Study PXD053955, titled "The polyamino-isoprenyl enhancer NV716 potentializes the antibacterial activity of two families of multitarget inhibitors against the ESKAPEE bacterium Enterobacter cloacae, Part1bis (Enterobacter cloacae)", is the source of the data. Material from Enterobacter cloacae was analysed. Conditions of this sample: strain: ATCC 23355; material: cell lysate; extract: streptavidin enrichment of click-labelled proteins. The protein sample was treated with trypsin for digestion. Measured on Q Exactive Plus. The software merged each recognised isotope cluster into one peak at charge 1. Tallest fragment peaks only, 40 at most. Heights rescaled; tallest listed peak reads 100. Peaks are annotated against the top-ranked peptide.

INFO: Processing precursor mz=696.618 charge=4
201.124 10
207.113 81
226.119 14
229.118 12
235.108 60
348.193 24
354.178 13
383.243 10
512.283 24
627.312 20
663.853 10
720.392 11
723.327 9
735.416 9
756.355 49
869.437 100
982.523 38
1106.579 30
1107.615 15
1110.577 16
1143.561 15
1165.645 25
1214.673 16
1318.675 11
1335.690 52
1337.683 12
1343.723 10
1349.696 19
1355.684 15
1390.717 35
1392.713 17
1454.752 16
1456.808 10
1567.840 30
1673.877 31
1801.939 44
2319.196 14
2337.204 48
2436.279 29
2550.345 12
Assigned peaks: [(869.437, "y7"), (207.113, "a2"), (235.108, "b2"), (1335.690, "y11"), (756.355, "y6"), (2337.204, "y21"), (1801.939, "b17"), (982.523, "y8"), (1673.877, "b16"), (2436.279, "y22"), (512.283, "y4"), (348.193, "b3"), (627.312, "y5"), (1110.577, "y9"), (2319.196, "y21-H2O"), (226.119, "PQ internal"), (354.178, "PQQ internal"), (1318.675, "y11-NH3"), (383.243, "y3")]
Best hit: AYIVSQGHLIAHGTPQQILEDEHVK, probability 90%
Modified residues: none
Calculated mass: 2782.4402 Da
Matched intensity: 67%
Backbone bonds with an ion: 11 of 24
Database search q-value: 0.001
Precursor neutral mass: 2782.443 Da